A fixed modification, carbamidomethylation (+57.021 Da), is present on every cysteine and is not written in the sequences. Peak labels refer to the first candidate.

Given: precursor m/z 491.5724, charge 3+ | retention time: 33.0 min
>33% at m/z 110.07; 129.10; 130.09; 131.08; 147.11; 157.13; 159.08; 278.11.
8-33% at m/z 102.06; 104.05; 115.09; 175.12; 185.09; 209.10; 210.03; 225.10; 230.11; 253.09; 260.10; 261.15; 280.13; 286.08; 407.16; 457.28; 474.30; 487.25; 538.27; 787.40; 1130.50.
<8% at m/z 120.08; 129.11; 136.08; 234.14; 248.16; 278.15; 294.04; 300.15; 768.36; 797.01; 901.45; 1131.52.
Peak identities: [(147.11, "y1 +K"), (261.15, "y2 +N"), (131.08, "y2++"), (487.25, "y4 +PE"), (787.40, "y7 +SGR"), (901.45, "y8 +N"), (159.08, "b2 +SA"), (230.11, "b3 +A"), (129.10, "y1-H2O"), (130.09, "y1-NH3"), (300.15, "AID internal"), (102.06, "immonium E")]
Top candidate: SAAIDNNSGRPENK
Probability correct: 0.99
Calculated mass: 1471.7015 Da; Mass error: -4.2 ppm; Precursor neutral mass: 1471.695 Da; Order taken from the database: S1-A2, I4-N6, S8-R10, P11-E12

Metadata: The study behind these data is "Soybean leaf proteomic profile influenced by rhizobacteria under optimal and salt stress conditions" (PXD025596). The sample originates from Glycine max. Digestion: trypsin. The instrument was Q Exactive HF.